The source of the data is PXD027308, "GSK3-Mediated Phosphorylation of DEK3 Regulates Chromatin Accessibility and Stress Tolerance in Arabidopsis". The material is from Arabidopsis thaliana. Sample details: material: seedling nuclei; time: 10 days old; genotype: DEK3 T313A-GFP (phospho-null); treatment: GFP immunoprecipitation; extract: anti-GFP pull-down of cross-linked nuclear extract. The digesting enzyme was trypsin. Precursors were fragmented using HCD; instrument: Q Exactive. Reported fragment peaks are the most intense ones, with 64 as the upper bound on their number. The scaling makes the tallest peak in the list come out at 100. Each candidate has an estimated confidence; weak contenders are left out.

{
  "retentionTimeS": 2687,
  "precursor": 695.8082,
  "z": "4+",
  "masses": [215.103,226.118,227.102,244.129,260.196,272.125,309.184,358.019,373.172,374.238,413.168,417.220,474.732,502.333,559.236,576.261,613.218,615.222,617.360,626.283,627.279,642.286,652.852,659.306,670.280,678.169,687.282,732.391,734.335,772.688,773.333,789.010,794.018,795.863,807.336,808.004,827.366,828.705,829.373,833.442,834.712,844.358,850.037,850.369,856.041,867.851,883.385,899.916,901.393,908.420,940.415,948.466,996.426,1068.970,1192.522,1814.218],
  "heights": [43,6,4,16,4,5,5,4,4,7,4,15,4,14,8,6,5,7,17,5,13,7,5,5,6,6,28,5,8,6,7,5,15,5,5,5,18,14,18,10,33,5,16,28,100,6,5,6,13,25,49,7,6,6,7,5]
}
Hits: {"DVGEDKEQPEADKM(ox)DEDTDDKNLK": "99%"}
PTMs: oxidation on M14 | Elemental formula: C111H178N30O51S | Theoretical neutral mass: 2779.1978 Da | Precursor mass error: +2.1 ppm
Peak assignments: 260.196 is y2, 374.238 is y3, 502.333 is y4, 617.360 is y5, 309.184 is y5²⁺, 732.391 is y6, 833.442 is y7, 417.220 is y7²⁺, 948.466 is y8, 474.732 is y8²⁺, 1192.522 is y10, 670.280 is y11²⁺, 734.335 is y12²⁺, 827.366 is y14²⁺, 940.415 is y16²⁺, 627.279 is y16³⁺, 1068.970 is y18²⁺, 794.018 is y20³⁺, 856.041 is y22³⁺, 642.286 is y22⁴⁺, 215.103 is b2, 272.125 is b3, 773.333 is b7, 901.393 is b8, 908.420 is y16-CH4SO²⁺, 626.283 is b6-H2O, 883.385 is b8-H2O, 244.129 is a3, 226.118 is internal QP, 227.102 is internal PE, 373.172 is internal EDK, 413.168 is internal PEAD